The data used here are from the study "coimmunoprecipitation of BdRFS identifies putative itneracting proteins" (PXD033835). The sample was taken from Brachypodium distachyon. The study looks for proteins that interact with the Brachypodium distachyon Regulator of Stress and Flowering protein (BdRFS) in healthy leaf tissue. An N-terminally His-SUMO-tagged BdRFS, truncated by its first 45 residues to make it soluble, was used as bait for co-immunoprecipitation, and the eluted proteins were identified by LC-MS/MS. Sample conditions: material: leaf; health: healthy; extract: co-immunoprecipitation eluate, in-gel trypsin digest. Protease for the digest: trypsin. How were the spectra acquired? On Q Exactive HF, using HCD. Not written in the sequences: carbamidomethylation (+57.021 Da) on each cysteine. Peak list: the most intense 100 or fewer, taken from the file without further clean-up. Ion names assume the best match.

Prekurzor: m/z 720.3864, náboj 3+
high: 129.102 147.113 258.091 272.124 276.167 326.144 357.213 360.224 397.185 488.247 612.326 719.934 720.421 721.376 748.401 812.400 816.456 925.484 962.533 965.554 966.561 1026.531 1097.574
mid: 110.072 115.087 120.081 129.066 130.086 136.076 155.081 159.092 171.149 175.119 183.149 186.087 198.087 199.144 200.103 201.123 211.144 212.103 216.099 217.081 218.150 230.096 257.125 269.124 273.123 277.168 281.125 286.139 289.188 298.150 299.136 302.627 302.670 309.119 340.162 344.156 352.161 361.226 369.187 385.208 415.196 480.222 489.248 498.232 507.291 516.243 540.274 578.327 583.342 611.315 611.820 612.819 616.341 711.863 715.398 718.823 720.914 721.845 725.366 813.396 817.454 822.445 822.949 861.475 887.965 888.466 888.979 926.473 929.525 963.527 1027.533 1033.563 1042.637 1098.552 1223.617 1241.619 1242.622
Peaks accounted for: 276.167 -> y2 | 129.102 -> a2 | 272.124 -> b3 | 488.247 -> y4 | 816.456 -> y7 | 357.213 -> a4 | 498.232 -> b5-H2O | 616.341 -> y5 | 277.168 -> y2 M+1 | 888.466 -> y15++ M+1 | 887.965 -> y15++ | 822.445 -> y14++ | 286.139 -> internal GDI | 385.208 -> b4 | 817.454 -> y7 M+1 | 822.949 -> y14++ M+1 | 489.248 -> y4 M+1 | 175.119 -> y1 | 1042.637 -> y9 | 516.243 -> b5 | 715.398 -> y6
Rank 1: VGDIMTEENKLITVKPDTR, near certain, 99%
Mods: none
Monoisotopic mass: 2158.1304 Da
Precursor error: +3.2 ppm
Intensity explained: 28%
Cleavages seen: 10 of 18
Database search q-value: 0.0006
Precursor neutral mass: 2158.137 Da